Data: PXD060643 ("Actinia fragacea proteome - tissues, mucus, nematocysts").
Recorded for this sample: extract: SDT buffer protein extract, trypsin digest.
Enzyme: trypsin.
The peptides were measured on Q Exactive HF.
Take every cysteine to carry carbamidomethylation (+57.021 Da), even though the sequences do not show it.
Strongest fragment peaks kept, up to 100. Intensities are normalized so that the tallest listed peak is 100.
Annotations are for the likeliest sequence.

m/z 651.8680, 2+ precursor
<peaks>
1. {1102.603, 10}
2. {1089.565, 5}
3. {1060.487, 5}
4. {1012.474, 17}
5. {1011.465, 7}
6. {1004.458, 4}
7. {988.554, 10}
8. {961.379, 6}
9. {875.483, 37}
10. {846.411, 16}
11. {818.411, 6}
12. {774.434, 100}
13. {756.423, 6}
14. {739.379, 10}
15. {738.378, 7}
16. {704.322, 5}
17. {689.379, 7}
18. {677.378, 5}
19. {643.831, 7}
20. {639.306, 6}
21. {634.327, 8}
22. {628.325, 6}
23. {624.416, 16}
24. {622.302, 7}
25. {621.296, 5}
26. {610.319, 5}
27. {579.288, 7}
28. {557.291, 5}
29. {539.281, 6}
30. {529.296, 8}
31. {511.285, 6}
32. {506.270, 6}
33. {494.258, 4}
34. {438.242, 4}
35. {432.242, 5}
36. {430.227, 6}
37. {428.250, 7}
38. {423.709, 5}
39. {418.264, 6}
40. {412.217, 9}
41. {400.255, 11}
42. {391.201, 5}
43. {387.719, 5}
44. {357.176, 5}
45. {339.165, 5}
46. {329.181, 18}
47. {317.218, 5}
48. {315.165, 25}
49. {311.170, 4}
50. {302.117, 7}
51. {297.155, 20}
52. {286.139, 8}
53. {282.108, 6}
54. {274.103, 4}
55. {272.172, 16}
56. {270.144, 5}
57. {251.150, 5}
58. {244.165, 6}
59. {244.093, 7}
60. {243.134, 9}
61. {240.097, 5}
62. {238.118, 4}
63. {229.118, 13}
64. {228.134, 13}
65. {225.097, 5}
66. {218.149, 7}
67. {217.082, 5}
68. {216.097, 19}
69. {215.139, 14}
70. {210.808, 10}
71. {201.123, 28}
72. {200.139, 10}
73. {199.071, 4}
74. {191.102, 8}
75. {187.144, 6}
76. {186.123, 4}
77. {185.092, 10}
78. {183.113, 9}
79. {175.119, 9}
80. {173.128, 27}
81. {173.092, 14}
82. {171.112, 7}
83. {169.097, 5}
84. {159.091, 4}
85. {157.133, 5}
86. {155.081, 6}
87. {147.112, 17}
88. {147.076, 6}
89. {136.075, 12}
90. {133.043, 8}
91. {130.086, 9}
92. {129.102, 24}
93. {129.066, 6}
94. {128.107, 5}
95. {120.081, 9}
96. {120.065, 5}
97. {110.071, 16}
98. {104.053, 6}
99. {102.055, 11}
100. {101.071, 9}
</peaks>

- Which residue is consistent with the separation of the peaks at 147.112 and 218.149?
  The gap equals 71.037 and corresponds to alanine (A), which has a residue mass of 71.037.

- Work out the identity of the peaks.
  y_1 +K = 147.112 | y_2 +A = 218.149 | y_4 +SL = 418.264 | y_7 +GTT = 677.378 | y_8 +P = 774.434 | y_8(2+) = 387.719 | y_9 +T = 875.483 | y_9(2+) = 438.242 | y_10 +L = 988.554 | y_11 +N = 1102.603 | b_2 +VT = 201.123 | b_3 +N = 315.165 | b_4 +L = 428.250 | b_5 +T = 529.296 | y_1-18 = 129.102 | y_1-17 = 130.086 | y_2-18 = 200.139 | y_4-18 = 400.255 | y_8-18 = 756.423 | b_2-18 = 183.113 | b_3-18 = 297.155 | b_5-18 = 511.285 | a_2 = 173.128 | int. TNL-18 = 311.170 | int. TNL = 329.181 | int. TPGT = 357.176 | int. TNLT = 430.227 | int. PGTTSL = 557.291

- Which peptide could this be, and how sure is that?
  VTNLTPGTTSLAK - high